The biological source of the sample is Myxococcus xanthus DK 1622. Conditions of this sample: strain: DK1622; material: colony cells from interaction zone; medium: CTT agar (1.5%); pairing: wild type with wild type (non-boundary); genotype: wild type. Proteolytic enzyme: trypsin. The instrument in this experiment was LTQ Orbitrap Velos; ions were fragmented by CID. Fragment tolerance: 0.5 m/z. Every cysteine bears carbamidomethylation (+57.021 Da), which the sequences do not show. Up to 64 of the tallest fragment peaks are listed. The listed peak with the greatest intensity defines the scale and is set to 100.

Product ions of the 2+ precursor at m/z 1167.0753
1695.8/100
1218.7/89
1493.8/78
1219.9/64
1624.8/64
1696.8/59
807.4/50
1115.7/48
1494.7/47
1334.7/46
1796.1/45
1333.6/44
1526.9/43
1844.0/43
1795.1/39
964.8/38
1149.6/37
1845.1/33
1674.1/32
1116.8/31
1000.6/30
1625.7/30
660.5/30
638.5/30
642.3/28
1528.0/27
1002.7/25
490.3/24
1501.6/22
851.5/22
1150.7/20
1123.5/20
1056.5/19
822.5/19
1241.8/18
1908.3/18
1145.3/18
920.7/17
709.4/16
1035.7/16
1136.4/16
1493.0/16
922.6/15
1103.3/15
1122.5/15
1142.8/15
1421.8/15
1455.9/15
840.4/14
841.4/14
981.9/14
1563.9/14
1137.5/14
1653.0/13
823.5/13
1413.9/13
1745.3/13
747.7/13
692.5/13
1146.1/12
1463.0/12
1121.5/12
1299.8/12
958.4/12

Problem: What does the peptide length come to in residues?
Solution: 22 amino acid residues.

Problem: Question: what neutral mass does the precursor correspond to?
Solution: 2332.136 Da; that is (m/z − 1.00728) times 2.

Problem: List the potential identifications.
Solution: AGPSLIVAMCDPSNIFAVDDLK
Match probability: 0.99

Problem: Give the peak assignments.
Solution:
490.3 y4
660.5 y6
807.4 y7
920.7 y8
1218.7 y11
1333.6 y12
1493.8 y13
747.7 y13^2
1624.8 y14
1695.8 y15
1795.1 y16
1103.3 y20^2
638.5 b7
709.4 b8
840.4 b9
1000.6 b10
1115.7 b11
1299.8 b13
1413.9 b14
1526.9 b15
1844.0 b18
692.5 b8-NH3
822.5 b9-H2O
1116.8 b11+i
1219.9 y11+i
1334.7 y12+i
1494.7 y13+i
1528.0 b15+i
1625.7 y14+i
1696.8 y15+i
1796.1 y16+i
1845.1 b18+i

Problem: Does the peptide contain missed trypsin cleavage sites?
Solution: Missed sites: 0.